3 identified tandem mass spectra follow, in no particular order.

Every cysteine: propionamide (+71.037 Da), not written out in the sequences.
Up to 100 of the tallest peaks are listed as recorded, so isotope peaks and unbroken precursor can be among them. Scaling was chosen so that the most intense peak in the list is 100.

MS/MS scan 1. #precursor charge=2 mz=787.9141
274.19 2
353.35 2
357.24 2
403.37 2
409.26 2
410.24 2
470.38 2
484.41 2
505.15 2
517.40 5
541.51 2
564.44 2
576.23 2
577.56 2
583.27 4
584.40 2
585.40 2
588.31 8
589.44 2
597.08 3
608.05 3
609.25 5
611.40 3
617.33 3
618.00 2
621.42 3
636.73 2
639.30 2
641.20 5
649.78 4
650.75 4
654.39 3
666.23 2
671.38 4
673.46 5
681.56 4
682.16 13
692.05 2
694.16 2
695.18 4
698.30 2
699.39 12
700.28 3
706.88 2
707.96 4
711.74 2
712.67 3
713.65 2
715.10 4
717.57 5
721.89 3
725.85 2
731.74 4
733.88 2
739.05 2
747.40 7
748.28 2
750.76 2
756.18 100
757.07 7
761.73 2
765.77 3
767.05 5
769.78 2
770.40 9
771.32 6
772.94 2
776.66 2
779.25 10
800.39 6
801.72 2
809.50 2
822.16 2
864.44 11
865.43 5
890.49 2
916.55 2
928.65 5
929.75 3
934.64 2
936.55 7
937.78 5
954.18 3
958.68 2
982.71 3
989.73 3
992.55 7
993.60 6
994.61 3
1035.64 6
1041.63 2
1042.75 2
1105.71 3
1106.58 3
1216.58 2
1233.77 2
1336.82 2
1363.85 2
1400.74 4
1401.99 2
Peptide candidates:
1. LVEQLKM[+15.9949]EANIDR [firm, 99%]
Theoretical neutral mass: 1573.8134 Da; Error: +0.2 ppm; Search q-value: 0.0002; Source protein: Guanine nucleotide-binding protein G(I)/G(S)/G(O) subunit gamma-2 (GNG2, P59768)
Peak assignments: 517.40 (y4) | 588.31 (y5) | 589.44 (y5 M+1) | 617.33 (y10++) | 682.16 (y11++) | 699.39 (y6-H2O) | 700.28 (y6-H2O M+1) | 779.25 (precursor-H2O++) | 864.44 (y7) | 865.43 (y7 M+1) | 992.55 (y8) | 1105.71 (y9) | 1233.77 (y10) | 1400.74 (b12)

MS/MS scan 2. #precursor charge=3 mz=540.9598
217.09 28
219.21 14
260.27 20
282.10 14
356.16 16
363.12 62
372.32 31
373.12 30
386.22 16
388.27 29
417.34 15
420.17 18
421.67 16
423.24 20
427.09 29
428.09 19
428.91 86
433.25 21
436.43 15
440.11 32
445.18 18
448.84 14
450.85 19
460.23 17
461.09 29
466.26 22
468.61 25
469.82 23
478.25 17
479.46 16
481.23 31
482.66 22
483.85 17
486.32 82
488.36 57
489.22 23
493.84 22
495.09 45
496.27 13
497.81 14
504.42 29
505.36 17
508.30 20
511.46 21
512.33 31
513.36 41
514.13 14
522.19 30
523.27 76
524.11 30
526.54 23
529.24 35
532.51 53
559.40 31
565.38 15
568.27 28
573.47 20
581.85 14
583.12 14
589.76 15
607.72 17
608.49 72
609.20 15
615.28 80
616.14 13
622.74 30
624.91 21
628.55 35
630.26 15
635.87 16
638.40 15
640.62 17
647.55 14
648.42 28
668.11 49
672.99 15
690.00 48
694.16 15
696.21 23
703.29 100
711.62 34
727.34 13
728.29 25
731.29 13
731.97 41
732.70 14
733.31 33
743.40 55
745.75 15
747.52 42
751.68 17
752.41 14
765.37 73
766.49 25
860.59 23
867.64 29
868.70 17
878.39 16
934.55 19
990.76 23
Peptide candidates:
1. FKPIEQLLGFTPSSG [good, 85%]
Theoretical neutral mass: 1619.8559 Da; Error: +1.0 ppm; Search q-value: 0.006; Source protein: Anaphase-promoting complex subunit 16 (ANAPC16, Q96DE5)
Peak assignments: 372.32 (b6++) | 428.91 (b7++) | 486.32 (b4) | 615.28 (b5) | 616.14 (b5 M+1) | 743.40 (b6) | 765.37 (y8) | 766.49 (y8 M+1) | 878.39 (y9)

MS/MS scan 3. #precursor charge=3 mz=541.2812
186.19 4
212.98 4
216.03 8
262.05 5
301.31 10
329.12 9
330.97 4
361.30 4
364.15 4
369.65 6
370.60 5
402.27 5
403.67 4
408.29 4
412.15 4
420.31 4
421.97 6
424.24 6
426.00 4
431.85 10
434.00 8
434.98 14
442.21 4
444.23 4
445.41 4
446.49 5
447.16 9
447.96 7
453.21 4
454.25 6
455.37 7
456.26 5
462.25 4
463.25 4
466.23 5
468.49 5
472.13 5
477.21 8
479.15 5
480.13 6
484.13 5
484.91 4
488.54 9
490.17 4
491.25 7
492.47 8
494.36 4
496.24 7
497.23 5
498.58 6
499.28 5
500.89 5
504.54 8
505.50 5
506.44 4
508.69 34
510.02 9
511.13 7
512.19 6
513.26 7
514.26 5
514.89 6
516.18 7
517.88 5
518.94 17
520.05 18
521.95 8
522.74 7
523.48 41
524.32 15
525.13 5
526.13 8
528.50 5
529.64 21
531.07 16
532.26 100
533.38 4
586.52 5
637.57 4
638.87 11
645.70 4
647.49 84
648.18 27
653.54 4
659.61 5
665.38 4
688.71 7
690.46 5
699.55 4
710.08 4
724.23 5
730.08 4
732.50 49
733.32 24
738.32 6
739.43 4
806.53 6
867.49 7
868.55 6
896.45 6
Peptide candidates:
1. SAGLPSHSSVISQHSK [good, 90%]
Theoretical neutral mass: 1620.8220 Da; Error: -0.1 ppm
Peak assignments: 329.12 (b4) | 499.28 (y4) | 510.02 (b11-H2O++) | 513.26 (b6) | 518.94 (b11++) | 647.49 (y12++) | 732.50 (y14++)

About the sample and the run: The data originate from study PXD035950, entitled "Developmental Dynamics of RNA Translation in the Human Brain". Sample: Homo sapiens. The digestion used trypsin. Fragmentation was carried out by CID, with LTQ Orbitrap Velos as the instrument. MS2 resolution: low (0.5 m/z tolerance).